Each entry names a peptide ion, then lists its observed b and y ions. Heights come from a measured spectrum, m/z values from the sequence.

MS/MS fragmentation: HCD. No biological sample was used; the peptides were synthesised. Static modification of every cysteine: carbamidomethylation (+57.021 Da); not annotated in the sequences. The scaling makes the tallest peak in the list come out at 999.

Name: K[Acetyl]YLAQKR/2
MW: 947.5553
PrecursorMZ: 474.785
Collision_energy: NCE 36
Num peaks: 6
175.12 350 y1
334.18 210 b2
431.27 100 y3
502.31 539 y4
615.39 999 y5
778.46 579 y6

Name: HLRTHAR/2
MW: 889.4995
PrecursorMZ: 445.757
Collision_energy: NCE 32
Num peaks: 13
175.12 999 y1
246.16 100 y2
251.15 400 b2
320.69 90 y5++
323.18 120 b5++
358.70 160 b6++
377.23 180 y6++
383.21 50 y3
407.25 100 b3
484.26 290 y4
640.36 100 y5
645.36 290 b5
716.40 260 b6

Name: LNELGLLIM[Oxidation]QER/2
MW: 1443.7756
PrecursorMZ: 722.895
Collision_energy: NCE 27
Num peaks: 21
175.12 60 y1
228.13 380 b2
304.16 50 y2
357.18 689 b3
432.22 100 y3
470.26 150 b4
488.27 20 y8++
527.28 100 b5
544.81 30 y9++
579.26 320 y4
609.33 40 y10++
640.37 120 b6
666.35 20 y11++
692.34 569 y5
753.45 60 b7
805.42 589 y6
866.53 20 b8
918.51 220 y7
975.53 999 y8
1088.61 310 y9
1217.66 160 y10

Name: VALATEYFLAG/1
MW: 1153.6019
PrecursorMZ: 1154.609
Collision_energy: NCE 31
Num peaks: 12
147.08 34 y2
171.11 292 b2
260.16 135 y3
284.20 954 b3
355.23 662 b4
407.23 45 y4
456.28 258 b5
570.29 45 y5
585.32 999 b6
748.39 965 b7
895.46 629 b8
1008.54 123 b9

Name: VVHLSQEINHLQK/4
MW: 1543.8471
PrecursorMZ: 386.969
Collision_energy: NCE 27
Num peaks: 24
147.11 684 y1
168.61 37 b3++
263.16 333 y4++
268.66 130 b5++
275.17 314 y2
320.18 314 y5++
336.20 943 b3
376.72 296 y6++
388.26 444 y3
441.25 166 y7++
449.29 240 b4
449.58 999 y11+++
482.60 574 y12+++
525.31 518 y4
536.32 166 b5
548.79 444 y9++
579.31 166 b10++
605.33 647 y10++
639.36 906 y5
664.38 92 b6
673.86 130 y11++
752.44 314 y6
793.42 148 b7
881.48 240 y7

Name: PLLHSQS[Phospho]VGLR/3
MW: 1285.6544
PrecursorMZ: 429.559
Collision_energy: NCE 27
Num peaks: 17
175.12 529 y1
211.14 400 b2
231.15 370 b4++
274.66 140 b5++
288.20 300 y2
324.23 60 b3
338.69 190 b6++
345.22 999 y3
444.29 539 y4
461.29 240 b4
482.22 559 y8++
538.77 430 y9++
548.32 70 b5
595.31 559 y10++
611.29 140 y5
676.38 90 b6
826.38 220 y7

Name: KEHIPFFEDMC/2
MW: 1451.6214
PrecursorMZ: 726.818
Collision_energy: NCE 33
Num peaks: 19
179.05 999 y1
258.14 40 b2
310.09 250 y2
376.71 20 b6++
395.20 100 b3
425.12 40 y3
450.24 40 b7++
508.29 509 b4
514.76 30 b8++
554.16 20 y4
572.28 130 b9++
605.34 10 b5
701.23 20 y5
752.41 40 b6
899.48 20 b7
945.35 80 y7
1028.52 20 b8
1143.55 70 b9
1274.59 20 b10